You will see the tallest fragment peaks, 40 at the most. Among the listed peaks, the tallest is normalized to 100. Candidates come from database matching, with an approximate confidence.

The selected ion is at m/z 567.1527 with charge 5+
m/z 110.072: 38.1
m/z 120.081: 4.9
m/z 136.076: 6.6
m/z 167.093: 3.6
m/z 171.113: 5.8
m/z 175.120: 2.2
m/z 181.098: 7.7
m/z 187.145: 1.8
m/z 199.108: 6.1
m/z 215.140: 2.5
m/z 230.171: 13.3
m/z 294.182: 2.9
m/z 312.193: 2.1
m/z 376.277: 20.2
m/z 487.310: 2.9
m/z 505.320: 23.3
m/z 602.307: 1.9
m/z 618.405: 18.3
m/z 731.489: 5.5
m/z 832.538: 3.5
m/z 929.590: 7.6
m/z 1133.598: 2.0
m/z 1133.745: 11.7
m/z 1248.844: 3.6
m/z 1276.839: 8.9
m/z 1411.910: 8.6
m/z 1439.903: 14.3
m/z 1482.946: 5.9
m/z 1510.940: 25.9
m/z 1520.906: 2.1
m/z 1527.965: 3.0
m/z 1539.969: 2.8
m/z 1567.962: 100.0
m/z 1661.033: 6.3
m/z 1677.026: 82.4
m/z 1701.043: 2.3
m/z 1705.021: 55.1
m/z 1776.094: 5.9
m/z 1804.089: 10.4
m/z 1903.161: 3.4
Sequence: (tmt)-K(tmt)K(tmt)FGQYAGHVVPTILEK(tmt) 0.99
Modifications: a TMT 6/10/11-plex tag on the N-terminus, a TMT 6/10/11-plex tag on K1, a TMT 6/10/11-plex tag on K2 and a TMT 6/10/11-plex tag on K17 | Molecular formula: C122[13C]16H223N27[15N]4O31 | Precursor mass error: +0.9 ppm | Share of listed intensity explained: 93% | Bond coverage: 12 of 16 | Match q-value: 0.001 | Protein: Cytoskeleton-associated protein 5 (CKAP5, Q14008) | Species: Homo sapiens | Order not fixed by the main ion series: K1-Q5
Assigned peaks: 110.07 (imm H), 120.08 (imm F), 136.08 (imm Y), 171.11 (internal-PT-CO), 181.10 (internal-PT-H2O), 187.15 (internal-TI-CO), 199.11 (internal-PT), 215.14 (internal-TI), 230.17 (cleaved tag), 294.18 (internal-PTI-H2O), 312.19 (internal-PTI), 376.28 (y1), 487.31 (y2-H2O), 505.32 (y2), 618.41 (y3), 731.49 (y4), 832.54 (y5), 929.59 (y6), 1248.84 (a5), 1276.84 (b5), 1411.91 (a6), 1439.90 (b6), 1482.95 (a7), 1510.94 (b7), 1539.97 (a8), 1567.96 (b8), 1677.03 (a9), 1705.02 (b9), 1776.09 (a10), 1804.09 (b10), 1903.16 (b11)

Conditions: Origin (species): Homo sapiens. Recorded for this sample: strain: iPSC line with NKX2-1 GFP and SFTPC tdTomato reporters; material: iPSC-derived alveolar epithelial type 2 cells; genotype: doxycycline-inducible KRAS G12D in AAVS1; extract: whole proteome; tmt mix: doxycycline vs vehicle. Cleavage enzyme: trypsin. Instrument for these spectra: Q Exactive HF-X. Where isotope peaks gave a fragment's charge, it was converted to its singly charged m/z.